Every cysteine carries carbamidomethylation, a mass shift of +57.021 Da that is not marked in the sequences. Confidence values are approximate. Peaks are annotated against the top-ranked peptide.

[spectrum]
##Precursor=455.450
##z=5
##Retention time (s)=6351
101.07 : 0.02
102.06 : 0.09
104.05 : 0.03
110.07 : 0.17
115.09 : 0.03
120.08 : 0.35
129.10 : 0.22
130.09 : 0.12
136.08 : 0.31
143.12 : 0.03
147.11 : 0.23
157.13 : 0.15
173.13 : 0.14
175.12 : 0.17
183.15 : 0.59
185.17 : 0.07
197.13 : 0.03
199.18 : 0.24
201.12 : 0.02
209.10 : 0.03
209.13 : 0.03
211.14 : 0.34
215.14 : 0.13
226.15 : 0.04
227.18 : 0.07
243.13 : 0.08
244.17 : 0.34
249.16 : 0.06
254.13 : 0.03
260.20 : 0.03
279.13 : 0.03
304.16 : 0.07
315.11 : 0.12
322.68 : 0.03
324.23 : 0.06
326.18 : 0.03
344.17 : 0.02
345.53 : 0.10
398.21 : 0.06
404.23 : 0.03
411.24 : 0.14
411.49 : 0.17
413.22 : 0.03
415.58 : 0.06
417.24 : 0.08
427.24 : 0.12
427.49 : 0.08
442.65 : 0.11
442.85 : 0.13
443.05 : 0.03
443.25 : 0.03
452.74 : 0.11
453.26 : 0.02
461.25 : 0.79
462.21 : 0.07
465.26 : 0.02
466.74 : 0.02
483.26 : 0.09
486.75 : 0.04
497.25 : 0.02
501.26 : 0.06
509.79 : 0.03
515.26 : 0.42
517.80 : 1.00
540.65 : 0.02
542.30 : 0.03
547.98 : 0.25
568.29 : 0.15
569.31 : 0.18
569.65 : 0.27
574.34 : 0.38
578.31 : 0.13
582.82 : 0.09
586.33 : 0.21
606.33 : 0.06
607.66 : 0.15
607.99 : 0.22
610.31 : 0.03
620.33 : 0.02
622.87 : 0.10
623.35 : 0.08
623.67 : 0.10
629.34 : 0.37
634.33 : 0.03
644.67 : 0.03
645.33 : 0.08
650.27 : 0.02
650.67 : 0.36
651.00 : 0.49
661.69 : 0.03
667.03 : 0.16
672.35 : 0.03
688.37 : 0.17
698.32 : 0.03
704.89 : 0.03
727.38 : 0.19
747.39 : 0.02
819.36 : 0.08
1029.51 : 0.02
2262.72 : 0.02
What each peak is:
175.12	y1
304.16	y2
417.24	y3
209.13	y3++
326.18	y5++
404.23	y6++
461.25	y7++
517.80	y8++
345.53	y8+++
574.34	y9++
622.87	y10++
415.58	y10+++
569.31	y14+++
607.66	y15+++
650.67	y16+++
688.37	y17+++
211.14	b2
324.23	b3
568.29	b5
413.22	b7++
486.75	b8++
1029.51	b9
515.26	b9++
620.33	b11++
634.33	y5-NH3
452.74	y7-NH3++
183.15	a2
442.65	parent-CH4SO^5
199.18	internal LL-CO
215.14	internal LE-CO
227.18	internal LL
243.13	internal LE
102.06	E immonium
104.05	M immonium
110.07	H immonium
442.85	parent-CH4SO^5 iso1
443.05	parent-CH4SO^5 iso2
443.25	parent-CH4SO^5 iso3
569.65	y14+++ iso1
607.99	y15+++ iso1
651.00	y16+++ iso1
Candidates, best first:
1) PLLEDTRM[Oxidation]GPLINRPHLER (99%)
Elemental formula: C98H165N31O29S | Monoisotopic mass: 2272.2110 Da | Bonds covered: 15 of 18 | Source protein: 4-trimethylaminobutyraldehyde dehydrogenase (ALDH9A1, P49189) | Residues: 320-338 | Order taken from the database: P1-L2, T6-R7, P15-H16

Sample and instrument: Sample origin: Homo sapiens. The peptide ions were fragmented by HCD.